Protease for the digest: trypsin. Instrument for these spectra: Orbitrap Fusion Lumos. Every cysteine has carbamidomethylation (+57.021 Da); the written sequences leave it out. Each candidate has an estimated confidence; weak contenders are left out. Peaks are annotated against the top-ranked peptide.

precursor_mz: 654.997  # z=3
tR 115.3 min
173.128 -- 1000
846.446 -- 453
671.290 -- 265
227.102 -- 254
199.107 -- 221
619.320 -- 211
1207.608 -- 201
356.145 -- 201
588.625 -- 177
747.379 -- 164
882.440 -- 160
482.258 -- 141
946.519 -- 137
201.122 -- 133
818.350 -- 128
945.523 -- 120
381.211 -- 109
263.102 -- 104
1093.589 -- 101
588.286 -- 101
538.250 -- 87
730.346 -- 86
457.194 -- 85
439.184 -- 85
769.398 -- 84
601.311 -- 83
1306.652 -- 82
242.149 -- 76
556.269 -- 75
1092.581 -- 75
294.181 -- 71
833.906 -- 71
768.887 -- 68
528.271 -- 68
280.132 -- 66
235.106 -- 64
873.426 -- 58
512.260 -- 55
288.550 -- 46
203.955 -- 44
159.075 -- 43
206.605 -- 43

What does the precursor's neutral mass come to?
Applying (m/z − 1.00728) × 3 yields 1961.969 Da.

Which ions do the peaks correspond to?
y2 +FK = 294.181; y3 +S = 381.211; y4 +T = 482.258; y5 +H = 619.320; y6 +Q = 747.379; y7 +V = 846.446; y8 +V = 945.523; y9 +F = 1092.581; y10 +D = 1207.608; y13 2+ +ETV = 768.887; b2 +SL = 201.122; y5-H2O = 601.311; y6-NH3 = 730.346; y15-NH3 2+ = 873.426; b5-H2O = 538.250; a2 = 173.128; int(PE-CO) = 199.107; int(PE) = 227.102; int(SF) = 235.106; int(DF) = 263.102; int(PEE) = 356.145; int(PEET) = 457.194; int(PEETVD) = 671.290; y8 M+1 = 946.519; y9 M+1 = 1093.589

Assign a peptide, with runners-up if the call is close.
SLPEETVDFVVQHTSFK
Match confidence: confident
Not ruled out: nothing close